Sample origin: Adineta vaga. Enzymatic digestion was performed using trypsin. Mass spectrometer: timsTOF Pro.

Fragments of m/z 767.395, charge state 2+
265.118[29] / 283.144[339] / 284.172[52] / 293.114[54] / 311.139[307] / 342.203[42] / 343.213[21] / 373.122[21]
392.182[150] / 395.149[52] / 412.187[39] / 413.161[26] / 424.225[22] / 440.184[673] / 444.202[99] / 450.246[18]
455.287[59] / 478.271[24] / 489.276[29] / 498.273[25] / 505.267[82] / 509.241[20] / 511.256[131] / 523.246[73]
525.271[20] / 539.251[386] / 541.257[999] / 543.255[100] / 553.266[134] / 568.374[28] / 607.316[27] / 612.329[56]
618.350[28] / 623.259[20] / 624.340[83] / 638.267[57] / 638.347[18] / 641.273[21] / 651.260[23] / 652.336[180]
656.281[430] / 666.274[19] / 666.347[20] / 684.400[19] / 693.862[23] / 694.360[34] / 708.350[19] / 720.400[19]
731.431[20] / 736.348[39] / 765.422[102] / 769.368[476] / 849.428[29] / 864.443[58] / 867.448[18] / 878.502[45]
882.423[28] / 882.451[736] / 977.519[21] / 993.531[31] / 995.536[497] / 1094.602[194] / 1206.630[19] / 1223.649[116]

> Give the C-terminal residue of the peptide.
Residue: lysine (K).

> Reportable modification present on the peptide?
Yes, this peptide carries carbamidomethylation on C10.

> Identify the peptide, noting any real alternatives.
FYEVILIDPC[+57.0215]HK
P(correct): 0.99

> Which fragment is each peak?
265.118 -> internal YE-28; 283.144 -> a2; 284.172 -> y2; 293.114 -> internal YE; 311.139 -> b2; 342.203 -> internal EVI; 392.182 -> internal YEV; 395.149 -> internal PC[+57.0215]H; 412.187 -> a3; 440.184 -> b3; 444.202 -> y3; 455.287 -> internal EVIL; 498.273 -> y8^2; 505.267 -> internal YEVI; 511.256 -> a4; 523.246 -> y4-18; 539.251 -> b4; 541.257 -> y4; 612.329 -> y10^2; 624.340 -> a5; 638.267 -> y5-18; 652.336 -> b5; 656.281 -> y5; 693.862 -> y11^2; 694.360 -> y11^2 iso1; 765.422 -> b6; 769.368 -> y6; 864.443 -> y7-18; 878.502 -> b7; 882.451 -> y7; 977.519 -> y8-18; 993.531 -> b8; 995.536 -> y8; 1094.602 -> y9; 1206.630 -> y10-17; 1223.649 -> y10

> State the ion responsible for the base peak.
m/z 541.257 is due to y4, that is, the last 4 residues (PCHK), charge 1+.

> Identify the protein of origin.
Ribosomal protein L15 (EDS130_LOCUS15766, A0A813VSW6, Adineta ricciae), residues 129 to 140 (not unique: other genes encoding it, 2).

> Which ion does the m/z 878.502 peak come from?
m/z 878.502 represents b7, namely the first 7 residues (FYEVILI), charge 1+.

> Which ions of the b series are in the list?
b2, b3, b4, b5, b6, b7 and b8.